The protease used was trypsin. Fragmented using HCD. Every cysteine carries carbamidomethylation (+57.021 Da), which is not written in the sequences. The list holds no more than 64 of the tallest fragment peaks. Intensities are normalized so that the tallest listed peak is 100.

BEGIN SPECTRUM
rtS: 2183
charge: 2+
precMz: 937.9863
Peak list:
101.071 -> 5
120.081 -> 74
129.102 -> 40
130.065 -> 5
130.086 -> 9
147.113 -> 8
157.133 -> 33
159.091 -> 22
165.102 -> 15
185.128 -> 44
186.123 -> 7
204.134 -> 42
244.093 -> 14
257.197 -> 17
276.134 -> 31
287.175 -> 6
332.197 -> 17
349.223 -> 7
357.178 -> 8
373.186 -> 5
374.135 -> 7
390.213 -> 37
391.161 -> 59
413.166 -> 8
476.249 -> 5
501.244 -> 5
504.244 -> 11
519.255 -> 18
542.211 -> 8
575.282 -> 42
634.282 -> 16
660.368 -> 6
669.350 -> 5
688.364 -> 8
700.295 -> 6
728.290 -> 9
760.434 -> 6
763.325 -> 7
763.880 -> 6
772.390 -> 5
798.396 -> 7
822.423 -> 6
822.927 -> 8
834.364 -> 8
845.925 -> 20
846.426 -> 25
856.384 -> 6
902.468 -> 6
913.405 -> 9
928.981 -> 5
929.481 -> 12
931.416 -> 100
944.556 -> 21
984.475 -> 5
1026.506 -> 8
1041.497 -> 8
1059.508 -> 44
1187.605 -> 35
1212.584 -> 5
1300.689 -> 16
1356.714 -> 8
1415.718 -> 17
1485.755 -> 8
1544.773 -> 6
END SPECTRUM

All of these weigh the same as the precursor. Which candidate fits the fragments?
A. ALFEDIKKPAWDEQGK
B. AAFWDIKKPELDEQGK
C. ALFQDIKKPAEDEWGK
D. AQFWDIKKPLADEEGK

The answer is C, ALFQDIKKPAEDEWGK. b and y ions with a match: 7 for A, 5 for B, 22 for C and 3 for D.

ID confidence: very high
Fragment ions:
immonium Q	101.071
immonium F	120.081
y1-H2O	129.102
y1-NH3	130.086
y1	147.113
a2	157.133
immonium W	159.091
b2	185.128
y2-H2O	186.123
y2	204.134
int(QD)	244.093
int(KK)	257.197
int(FQ)	276.134
b3	332.197
int(QDI)	357.178
y3-NH3	373.186
y3	390.213
int(FQD)	391.161
int(PAED)	413.166
y4-H2O	501.244
int(LFQD)	504.244
y4	519.255
int(PAEDE)	542.211
b5	575.282
y5	634.282
a6	660.368
b6	688.364
int(PAEDEW)	728.290
y6	763.325
y13-NH3++	763.880
y13++	772.390
y7	834.364
y14++	845.925
y14++ M+1	846.426
y15++	902.468
y8-H2O	913.405
precursor-H2O++	928.981
precursor-NH3++	929.481
y8	931.416
b8	944.556
y9-H2O	1041.497
y9	1059.508
y10	1187.605
y11	1300.689
b12	1356.714
y12	1415.718
b13	1485.755